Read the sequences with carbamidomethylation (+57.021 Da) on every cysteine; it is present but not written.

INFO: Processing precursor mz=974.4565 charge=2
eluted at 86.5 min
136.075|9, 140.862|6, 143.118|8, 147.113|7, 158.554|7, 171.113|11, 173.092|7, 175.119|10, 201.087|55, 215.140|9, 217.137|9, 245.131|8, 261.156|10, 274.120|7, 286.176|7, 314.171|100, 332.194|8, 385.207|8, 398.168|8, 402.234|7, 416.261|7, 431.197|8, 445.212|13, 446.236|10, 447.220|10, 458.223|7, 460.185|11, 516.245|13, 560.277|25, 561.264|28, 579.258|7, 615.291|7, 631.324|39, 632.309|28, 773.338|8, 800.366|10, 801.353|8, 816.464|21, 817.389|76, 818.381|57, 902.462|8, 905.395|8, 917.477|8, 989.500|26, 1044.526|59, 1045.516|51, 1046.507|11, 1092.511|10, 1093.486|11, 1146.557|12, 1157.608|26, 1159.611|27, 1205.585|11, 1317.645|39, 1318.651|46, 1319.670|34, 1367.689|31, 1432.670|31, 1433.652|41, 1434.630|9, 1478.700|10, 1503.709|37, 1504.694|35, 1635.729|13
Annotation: 147.113 -> y1 | 261.156 -> y2 | 332.194 -> y3 | 446.236 -> y4 | 560.277 -> y5 | 631.324 -> y6 | 817.389 -> y7 | 1044.526 -> y10 | 1157.608 -> y11 | 1317.645 -> y12 | 1432.670 -> y13 | 1503.709 -> y14 | 201.087 -> b2 | 314.171 -> b3 | 445.212 -> b4 | 516.245 -> b5 | 800.366 -> y7-NH3 | 173.092 -> a2 | 286.176 -> a3 | 217.137 -> internal-LM-CO | 245.131 -> internal-LM | 274.120 -> internal-CL | 431.197 -> internal-LMAD | 460.185 -> internal-ADCL | 1318.651 -> y12 M+1
Peptide call: AELMADCLAGVWANNANK
How sure: 0.99
Modified residues: only the fixed ones; Precursor mass error: +0.3 ppm; Share of listed intensity explained: 51%; Cleavages seen: 14 of 17

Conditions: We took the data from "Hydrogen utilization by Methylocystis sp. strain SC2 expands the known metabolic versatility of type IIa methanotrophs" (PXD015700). Sample organism: Methylocystis hydrogenophila. Conditions of this sample: strain: SC2; material: cells. Peptides were generated by digestion with trypsin. The experiment used Q Exactive as its mass spectrometer.